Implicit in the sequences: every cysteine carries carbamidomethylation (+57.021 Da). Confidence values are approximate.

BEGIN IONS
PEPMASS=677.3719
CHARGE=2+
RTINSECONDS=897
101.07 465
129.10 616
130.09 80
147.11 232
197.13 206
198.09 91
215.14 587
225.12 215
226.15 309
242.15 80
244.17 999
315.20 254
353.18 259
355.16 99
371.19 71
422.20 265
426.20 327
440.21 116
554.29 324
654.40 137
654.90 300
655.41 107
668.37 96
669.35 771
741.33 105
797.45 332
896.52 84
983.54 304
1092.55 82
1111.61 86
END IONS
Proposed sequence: ELQSVKPQEAPK, probability 99%
PTMs: none
Precursor mass error: -0.5 ppm
Intensity explained: 84%
Bond coverage: 8 of 11
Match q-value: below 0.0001
From protein: G-patch domain and KOW motifs-containing protein (GPKOW, Q92917)
Position in protein: 56-67
Protein's organism: Homo sapiens
Neutral mass: 1352.729 Da
Residues whose order the peaks leave open: E1-L2, P7-E9
What each peak is:
  101.07 imm. Q
  129.10 y1-H2O
  130.09 y1-NH3
  147.11 y1
  215.14 a2
  225.12 b2-H2O
  226.15 y2-H2O
  242.15 internal LQ
  244.17 y2
  315.20 y3
  353.18 b3-H2O
  355.16 internal PQE
  371.19 b3
  426.20 internal PQEA
  440.21 b4-H2O
  554.29 y5-H2O
  668.37 prec-H2O²⁺
  669.35 y6
  797.45 y7
  896.52 y8
  983.54 y9
  1111.61 y10

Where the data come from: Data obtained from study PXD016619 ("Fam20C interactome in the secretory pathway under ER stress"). The sample originates from Homo sapiens. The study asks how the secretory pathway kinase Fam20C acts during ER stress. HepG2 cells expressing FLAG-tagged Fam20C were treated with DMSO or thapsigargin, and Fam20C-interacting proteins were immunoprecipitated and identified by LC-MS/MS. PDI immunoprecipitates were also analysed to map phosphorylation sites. Sample details: strain: HepG2; material: cells; genotype: FLAG-tagged Fam20C overexpression; extract: anti-FLAG immunoprecipitation, in-gel digest. The digesting enzyme was trypsin. The mass spectrometer used was Q Exactive, with HCD as the fragmentation method.